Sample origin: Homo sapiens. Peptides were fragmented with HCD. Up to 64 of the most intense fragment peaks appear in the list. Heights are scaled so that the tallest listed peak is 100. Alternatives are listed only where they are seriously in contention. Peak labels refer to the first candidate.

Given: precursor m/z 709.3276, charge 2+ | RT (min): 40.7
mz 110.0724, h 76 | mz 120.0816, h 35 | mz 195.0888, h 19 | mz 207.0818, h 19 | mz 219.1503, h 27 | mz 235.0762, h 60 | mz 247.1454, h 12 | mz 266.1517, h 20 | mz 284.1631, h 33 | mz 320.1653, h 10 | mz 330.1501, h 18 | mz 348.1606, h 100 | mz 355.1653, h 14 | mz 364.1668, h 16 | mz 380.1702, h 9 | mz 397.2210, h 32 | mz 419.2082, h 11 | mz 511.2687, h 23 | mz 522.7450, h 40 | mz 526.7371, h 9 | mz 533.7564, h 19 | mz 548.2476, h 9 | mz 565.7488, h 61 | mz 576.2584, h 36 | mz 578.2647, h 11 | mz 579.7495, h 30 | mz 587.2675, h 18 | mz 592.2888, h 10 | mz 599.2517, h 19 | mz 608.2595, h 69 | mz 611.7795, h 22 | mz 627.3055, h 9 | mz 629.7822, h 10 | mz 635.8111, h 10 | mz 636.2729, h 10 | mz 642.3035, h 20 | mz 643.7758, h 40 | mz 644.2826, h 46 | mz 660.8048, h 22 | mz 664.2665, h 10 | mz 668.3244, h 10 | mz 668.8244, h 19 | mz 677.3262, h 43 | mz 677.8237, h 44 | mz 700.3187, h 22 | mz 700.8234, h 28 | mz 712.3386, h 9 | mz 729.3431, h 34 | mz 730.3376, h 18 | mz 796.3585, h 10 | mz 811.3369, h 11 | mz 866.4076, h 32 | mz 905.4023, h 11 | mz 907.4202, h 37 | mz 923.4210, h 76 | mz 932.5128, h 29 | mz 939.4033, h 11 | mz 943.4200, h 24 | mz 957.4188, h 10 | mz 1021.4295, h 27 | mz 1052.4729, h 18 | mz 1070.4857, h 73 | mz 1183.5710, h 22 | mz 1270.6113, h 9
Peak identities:
y_4: 397.2210
y_6 +GG: 511.2687
y_7 +M: 642.3035
y_8 +S: 729.3431
y_9 +H: 866.4076
y_10 +G: 923.4210
y_11 +F: 1070.4857
y_12 +I: 1183.5710
y_12^2: 592.2888
y_13 +S: 1270.6113
y_13^2: 635.8111
b_2 +M(+15.99)S: 235.0762
b_3 +I: 348.1606
b_10: 1021.4295
b_11^2 +H: 579.7495
b_12^2 +G: 608.2595
b_13^2 +A: 643.7758
y_10-H2O: 905.4023
y_11-H2O: 1052.4729
y_11-H2O^2: 526.7371
b_3-CH4SO: 284.1631
b_3-H2O: 330.1501
b_12-H2O^2: 599.2517
a_2: 207.0818
a_3: 320.1653
parent-CH4SO^2: 677.3262
parent-H2O^2: 700.3187
parent-NH3^2: 700.8234
internal GH: 195.0888
imm H: 110.0724
imm F: 120.0816
b_13^2+i: 644.2826
parent-CH4SO^2+i: 677.8237
Leading candidate: M(+15.99)SIFGHSMGGHGAL (99%)
Monoisotopic mass: 1416.6278 Da | Explained intensity: 66% | Bonds covered: 12 of 13 | Source protein: S-formylglutathione hydrolase (ESD, P10768) | Location: 143-156